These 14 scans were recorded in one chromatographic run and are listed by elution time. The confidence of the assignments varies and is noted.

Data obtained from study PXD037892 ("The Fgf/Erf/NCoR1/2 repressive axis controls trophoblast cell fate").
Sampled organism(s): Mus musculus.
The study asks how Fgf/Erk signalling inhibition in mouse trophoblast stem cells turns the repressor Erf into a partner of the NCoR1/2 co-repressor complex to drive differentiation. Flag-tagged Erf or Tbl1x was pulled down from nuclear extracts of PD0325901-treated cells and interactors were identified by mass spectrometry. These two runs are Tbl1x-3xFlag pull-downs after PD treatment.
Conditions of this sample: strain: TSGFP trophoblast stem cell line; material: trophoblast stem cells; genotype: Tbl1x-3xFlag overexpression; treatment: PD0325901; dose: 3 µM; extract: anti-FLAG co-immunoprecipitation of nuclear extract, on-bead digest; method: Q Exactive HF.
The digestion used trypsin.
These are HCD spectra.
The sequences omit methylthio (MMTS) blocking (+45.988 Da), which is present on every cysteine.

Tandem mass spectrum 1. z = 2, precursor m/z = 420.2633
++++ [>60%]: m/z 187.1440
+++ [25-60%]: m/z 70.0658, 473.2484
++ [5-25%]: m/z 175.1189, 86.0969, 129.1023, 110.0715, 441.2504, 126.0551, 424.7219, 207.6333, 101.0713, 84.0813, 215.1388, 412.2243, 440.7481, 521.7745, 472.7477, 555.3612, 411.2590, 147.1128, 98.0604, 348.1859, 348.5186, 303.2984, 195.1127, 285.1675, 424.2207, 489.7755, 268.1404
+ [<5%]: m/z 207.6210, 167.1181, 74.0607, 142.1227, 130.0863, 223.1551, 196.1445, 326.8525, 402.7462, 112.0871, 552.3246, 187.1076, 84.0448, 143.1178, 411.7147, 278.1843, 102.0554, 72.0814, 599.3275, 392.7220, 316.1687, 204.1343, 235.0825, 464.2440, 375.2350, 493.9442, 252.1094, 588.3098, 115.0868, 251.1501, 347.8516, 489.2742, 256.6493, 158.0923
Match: no peptide assigned

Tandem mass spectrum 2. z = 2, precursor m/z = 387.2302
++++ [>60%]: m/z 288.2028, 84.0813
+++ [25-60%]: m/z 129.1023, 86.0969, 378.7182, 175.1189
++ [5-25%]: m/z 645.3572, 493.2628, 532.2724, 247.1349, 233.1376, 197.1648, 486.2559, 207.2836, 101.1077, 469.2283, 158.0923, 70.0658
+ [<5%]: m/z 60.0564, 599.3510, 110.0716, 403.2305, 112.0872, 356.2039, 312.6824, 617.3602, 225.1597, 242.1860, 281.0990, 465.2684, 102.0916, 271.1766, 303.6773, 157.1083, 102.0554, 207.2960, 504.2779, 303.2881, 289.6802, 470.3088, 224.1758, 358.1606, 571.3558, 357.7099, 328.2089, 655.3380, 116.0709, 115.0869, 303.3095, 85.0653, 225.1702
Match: IVGTDIR (prob. 70%)
Fragment matches: y1 (175.1189); y2 (288.2028); y3 (403.2305); y4 (504.2779); b5 (486.2559); y1-H2O (157.1083); y1-NH3 (158.0923); y2-NH3 (271.1766); a3 (242.1860); p-NH3^2 (378.7182); immonium L/I (86.0969); immonium R-NH3 (112.0872)

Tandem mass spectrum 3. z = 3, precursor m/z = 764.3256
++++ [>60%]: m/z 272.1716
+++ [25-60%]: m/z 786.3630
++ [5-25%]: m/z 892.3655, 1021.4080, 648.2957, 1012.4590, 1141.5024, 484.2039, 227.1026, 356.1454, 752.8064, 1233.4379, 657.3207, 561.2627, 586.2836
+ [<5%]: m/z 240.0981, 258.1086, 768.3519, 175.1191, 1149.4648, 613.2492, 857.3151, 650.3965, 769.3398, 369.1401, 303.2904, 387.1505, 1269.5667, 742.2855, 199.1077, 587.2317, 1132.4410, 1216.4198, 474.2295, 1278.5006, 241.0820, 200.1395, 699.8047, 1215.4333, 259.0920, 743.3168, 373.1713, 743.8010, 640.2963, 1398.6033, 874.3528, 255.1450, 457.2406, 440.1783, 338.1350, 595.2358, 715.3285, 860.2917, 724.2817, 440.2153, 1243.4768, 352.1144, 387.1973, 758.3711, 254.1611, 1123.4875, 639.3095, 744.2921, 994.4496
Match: unassigned

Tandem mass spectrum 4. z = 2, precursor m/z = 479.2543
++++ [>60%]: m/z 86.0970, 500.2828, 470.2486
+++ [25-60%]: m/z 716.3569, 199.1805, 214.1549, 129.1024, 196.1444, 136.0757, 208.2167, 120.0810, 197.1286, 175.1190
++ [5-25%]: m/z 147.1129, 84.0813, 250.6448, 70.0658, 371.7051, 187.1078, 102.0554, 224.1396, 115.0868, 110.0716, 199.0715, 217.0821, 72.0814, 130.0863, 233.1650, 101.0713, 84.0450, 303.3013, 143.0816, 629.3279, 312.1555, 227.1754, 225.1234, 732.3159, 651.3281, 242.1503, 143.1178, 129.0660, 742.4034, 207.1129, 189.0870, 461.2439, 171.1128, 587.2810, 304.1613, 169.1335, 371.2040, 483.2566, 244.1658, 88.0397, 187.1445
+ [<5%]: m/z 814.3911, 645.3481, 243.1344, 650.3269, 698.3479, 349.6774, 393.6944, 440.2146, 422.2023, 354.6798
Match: QLSEPVER (prob. 85%)
Modified residues: none | Monoisotopic mass: 956.4927 Da | Precursor error: +1.4 ppm | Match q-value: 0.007
Fragment matches: y1 (175.1190); y2 (304.1613); y4 (500.2828); y4^2 (250.6448); y5 (629.3279); y6 (716.3569); b2 (242.1503); y4-NH3 (483.2566); y6-H2O (698.3479); y6-H2O^2 (349.6774); b2-H2O (224.1396); b2-NH3 (225.1234); b3-NH3 (312.1555); b4-H2O (440.2146); a1 (101.0713); a2 (214.1549); p-H2O^2 (470.2486); PV-CO internal (169.1335); SE-CO internal (189.0870); PV internal (197.1286); SE-H2O internal (199.0715); SE internal (217.0821); immonium P (70.0658); immonium V (72.0814); immonium E-H2O (84.0450); immonium L/I (86.0970); immonium E (102.0554)

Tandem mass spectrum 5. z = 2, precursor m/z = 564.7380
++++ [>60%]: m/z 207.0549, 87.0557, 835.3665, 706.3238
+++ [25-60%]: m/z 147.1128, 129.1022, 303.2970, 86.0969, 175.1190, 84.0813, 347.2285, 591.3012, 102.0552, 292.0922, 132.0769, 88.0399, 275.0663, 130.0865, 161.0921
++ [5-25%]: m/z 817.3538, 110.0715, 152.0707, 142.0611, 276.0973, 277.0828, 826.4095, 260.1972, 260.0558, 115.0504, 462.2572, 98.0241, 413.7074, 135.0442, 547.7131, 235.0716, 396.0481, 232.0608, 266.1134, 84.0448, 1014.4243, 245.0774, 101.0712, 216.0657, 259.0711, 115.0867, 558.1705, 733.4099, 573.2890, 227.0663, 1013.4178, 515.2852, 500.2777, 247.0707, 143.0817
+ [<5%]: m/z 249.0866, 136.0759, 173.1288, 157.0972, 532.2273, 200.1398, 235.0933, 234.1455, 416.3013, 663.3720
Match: none found

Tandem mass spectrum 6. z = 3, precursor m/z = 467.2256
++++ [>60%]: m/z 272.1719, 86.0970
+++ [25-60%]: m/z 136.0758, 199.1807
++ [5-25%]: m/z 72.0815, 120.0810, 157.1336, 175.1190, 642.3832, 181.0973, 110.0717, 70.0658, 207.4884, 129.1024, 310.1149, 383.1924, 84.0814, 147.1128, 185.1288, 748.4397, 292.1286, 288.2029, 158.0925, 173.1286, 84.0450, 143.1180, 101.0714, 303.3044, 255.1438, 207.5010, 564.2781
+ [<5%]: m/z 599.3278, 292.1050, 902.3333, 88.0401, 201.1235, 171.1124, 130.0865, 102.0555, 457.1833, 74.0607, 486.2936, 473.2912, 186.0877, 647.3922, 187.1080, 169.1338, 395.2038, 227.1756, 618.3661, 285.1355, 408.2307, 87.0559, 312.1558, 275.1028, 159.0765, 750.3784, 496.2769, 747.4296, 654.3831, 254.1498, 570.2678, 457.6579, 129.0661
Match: no confident match

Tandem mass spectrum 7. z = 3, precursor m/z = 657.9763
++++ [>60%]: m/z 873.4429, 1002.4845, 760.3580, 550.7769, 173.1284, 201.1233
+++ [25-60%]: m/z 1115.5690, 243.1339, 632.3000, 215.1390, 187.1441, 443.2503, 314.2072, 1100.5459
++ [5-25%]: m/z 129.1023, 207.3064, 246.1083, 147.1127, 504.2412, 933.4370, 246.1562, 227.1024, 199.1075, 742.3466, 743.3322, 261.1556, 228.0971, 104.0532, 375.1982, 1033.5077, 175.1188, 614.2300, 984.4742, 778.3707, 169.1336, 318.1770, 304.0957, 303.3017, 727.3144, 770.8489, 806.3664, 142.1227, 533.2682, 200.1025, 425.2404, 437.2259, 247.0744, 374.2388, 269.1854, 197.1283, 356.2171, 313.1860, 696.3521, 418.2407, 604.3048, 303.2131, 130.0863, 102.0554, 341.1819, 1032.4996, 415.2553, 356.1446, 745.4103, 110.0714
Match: MDGIDEQNESAHTLLGGGK (prob. 85%)
Modified residues: none | Monoisotopic mass: 1970.9004 Da | Precursor error: +3.4 ppm | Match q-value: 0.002
Fragment matches: y1 (147.1127); y3 (261.1556); y4 (318.1770); y15^2 (778.3707); b2 (247.0744); b3 (304.0957); y1-H2O (129.1023); y1-NH3 (130.0863); y9-H2O^2 (418.2407); immonium E (102.0554); immonium M (104.0532); immonium H (110.0714)
Probable second peptide in the scan: SLLEIQQEEAR, charge 2, m/z 658.35; its peaks: y1 (175.1188); b2 (201.1233); y2 (246.1562); b3 (314.2072); y3 (375.1982); b4 (443.2503); y4 (504.2412); y5 (632.3000); y6 (760.3580); y7 (873.4429); y8 (1002.4845); y9 (1115.5690)

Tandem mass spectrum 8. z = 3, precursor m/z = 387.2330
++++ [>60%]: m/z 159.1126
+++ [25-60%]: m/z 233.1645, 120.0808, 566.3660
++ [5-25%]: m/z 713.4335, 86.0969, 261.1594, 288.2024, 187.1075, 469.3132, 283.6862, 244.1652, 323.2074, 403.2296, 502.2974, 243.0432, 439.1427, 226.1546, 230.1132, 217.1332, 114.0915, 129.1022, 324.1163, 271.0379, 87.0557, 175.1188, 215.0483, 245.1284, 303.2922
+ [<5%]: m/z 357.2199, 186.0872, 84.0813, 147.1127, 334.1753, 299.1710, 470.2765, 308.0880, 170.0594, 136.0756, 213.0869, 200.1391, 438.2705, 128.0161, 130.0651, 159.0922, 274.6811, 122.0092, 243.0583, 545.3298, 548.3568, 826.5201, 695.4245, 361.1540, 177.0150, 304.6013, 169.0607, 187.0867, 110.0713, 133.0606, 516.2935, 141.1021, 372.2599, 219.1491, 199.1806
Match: unassigned

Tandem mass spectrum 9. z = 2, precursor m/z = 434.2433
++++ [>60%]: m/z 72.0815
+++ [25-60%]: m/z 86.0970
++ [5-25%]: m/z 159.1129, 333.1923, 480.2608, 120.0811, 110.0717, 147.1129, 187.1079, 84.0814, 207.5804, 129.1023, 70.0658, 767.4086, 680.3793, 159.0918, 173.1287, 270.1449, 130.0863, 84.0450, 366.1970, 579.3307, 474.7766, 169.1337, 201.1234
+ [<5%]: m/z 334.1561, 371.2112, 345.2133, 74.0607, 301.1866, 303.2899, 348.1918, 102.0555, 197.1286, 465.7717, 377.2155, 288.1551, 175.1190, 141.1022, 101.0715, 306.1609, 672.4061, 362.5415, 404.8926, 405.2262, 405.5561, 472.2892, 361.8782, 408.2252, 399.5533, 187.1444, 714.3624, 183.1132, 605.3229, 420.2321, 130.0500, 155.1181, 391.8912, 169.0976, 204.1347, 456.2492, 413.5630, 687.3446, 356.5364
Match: VSTVFWK via the M+1 peak (prob. 90%)
Modified residues: none | Monoisotopic mass: 865.4698 Da
Fragment matches: y1 (147.1129); y2 (333.1923); y3 (480.2608); y4 (579.3307); y5 (680.3793); y6 (767.4086); b2 (187.1079); b3 (288.1551); y1-H2O (129.1023); y1-NH3 (130.0863); b2-H2O (169.0976); b3-H2O (270.1449); a2 (159.1129); TV-CO internal (173.1287); TV-H2O internal (183.1132); TV internal (201.1234); FW-CO internal (306.1609); FW internal (334.1561); TVF internal (348.1918); immonium V (72.0815); immonium T (74.0607); immonium K-NH3 (84.0814); immonium F (120.0811); immonium W (159.0918)

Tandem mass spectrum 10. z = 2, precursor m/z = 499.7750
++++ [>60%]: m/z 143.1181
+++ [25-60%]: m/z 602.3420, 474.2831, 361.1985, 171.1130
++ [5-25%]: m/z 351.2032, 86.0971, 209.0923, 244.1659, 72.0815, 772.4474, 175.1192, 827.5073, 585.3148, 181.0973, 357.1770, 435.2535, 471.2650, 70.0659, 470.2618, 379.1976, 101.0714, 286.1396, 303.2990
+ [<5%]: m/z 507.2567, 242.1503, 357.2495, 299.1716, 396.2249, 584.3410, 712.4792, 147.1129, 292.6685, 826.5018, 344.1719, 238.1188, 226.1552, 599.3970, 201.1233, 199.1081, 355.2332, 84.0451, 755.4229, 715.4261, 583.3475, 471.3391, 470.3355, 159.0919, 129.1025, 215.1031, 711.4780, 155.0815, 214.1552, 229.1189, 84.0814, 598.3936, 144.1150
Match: EPGLQIWR (prob. 99%)
Modified residues: none | Monoisotopic mass: 997.5345 Da | Precursor error: +0.9 ppm | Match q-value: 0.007
Fragment matches: y1 (175.1192); y2 (361.1985); y3 (474.2831); y4 (602.3420); y5 (715.4261); y6 (772.4474); y7^2 (435.2535); y2-NH3 (344.1719); y4-NH3 (585.3148); y6-NH3 (755.4229); b2-H2O (209.0923); b4-H2O (379.1976); b5-H2O (507.2567); a2 (199.1081); PG internal (155.0815); LQ-CO internal (214.1552); LQ internal (242.1503); GLQ internal (299.1716); LQI internal (355.2332); PGLQ internal (396.2249); immonium P (70.0659); immonium E-H2O (84.0451); immonium L/I (86.0971); immonium Q (101.0714); immonium W (159.0919)
Probable second peptide in the scan: AVDLQILPK, charge 2, m/z 498.81; its peaks: y1 (147.1129); b2 (171.1130); y2 (244.1659); b3 (286.1396); y3 (357.2495); y4 (470.3355); y5 (598.3936); y6 (711.4780); y7 (826.5018)

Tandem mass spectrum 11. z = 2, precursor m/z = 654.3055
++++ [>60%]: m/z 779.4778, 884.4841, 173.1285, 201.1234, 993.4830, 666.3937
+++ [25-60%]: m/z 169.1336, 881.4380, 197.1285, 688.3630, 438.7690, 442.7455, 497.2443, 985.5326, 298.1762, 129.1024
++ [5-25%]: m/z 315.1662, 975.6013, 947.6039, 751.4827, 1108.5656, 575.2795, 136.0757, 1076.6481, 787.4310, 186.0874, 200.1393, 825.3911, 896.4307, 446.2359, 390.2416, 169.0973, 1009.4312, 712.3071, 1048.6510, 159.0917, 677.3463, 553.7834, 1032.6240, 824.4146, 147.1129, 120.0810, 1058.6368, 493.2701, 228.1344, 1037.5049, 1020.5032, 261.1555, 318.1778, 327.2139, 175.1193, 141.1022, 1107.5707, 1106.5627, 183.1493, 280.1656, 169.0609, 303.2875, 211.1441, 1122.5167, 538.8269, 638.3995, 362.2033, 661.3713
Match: GQLCDLNEELK (prob. 30%)
Fragment matches: y1 (147.1129); y8 (1009.4312); y9 (1122.5167); b2 (186.0874); y1-H2O (129.1024); b2-NH3 (169.0609)
Probable second peptide in the scan: GLRPLELPVTPVIEQGNK, charge 3, m/z 654.05; its peaks: y2 (261.1555); y3 (318.1778); b3 (327.2139); y4 (446.2359); y5 (575.2795); b6 (666.3937); y6 (688.3630); b7 (779.4778); y7 (787.4310); y8 (884.4841); b9 (975.6013); y9 (985.5326); b10 (1076.6481)

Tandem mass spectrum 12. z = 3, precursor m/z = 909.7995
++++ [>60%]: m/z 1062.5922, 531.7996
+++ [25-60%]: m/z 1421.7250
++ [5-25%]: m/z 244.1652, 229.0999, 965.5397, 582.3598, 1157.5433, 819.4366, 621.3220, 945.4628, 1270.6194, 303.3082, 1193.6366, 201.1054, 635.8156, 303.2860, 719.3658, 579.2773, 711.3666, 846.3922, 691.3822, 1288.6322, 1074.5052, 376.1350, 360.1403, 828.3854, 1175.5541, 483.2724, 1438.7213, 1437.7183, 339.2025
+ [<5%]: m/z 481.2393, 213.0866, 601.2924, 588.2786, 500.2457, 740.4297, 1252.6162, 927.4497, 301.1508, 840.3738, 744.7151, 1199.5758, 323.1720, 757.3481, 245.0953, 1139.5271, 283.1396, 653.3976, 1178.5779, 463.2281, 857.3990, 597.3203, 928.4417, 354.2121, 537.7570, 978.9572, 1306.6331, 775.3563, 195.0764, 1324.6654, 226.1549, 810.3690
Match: unassigned

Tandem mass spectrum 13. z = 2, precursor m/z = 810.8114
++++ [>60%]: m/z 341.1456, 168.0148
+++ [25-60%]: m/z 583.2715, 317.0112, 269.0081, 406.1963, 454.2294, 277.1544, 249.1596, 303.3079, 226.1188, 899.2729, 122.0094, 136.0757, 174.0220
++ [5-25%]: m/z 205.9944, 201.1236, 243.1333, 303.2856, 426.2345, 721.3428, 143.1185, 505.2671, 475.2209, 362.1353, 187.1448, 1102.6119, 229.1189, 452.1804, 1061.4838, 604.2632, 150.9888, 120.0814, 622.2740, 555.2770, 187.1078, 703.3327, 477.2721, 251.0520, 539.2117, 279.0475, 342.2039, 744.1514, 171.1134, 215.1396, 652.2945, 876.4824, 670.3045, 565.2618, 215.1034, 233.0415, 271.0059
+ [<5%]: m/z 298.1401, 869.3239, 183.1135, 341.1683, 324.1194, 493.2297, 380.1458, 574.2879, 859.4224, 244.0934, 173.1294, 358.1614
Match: no reliable match

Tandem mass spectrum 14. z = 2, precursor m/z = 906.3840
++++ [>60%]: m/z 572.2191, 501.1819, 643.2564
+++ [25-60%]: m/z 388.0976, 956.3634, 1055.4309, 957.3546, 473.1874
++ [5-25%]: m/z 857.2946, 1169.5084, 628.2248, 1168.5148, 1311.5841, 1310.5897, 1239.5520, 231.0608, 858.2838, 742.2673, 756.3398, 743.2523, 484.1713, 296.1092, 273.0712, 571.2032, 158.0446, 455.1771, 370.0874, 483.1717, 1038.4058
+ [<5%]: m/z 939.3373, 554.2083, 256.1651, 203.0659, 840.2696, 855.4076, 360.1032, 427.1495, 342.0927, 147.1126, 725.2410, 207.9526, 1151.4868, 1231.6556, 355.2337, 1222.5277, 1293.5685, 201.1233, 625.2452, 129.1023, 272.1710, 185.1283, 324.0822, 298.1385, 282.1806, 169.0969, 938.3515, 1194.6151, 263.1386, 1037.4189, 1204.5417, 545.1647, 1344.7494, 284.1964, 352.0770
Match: no peptide assigned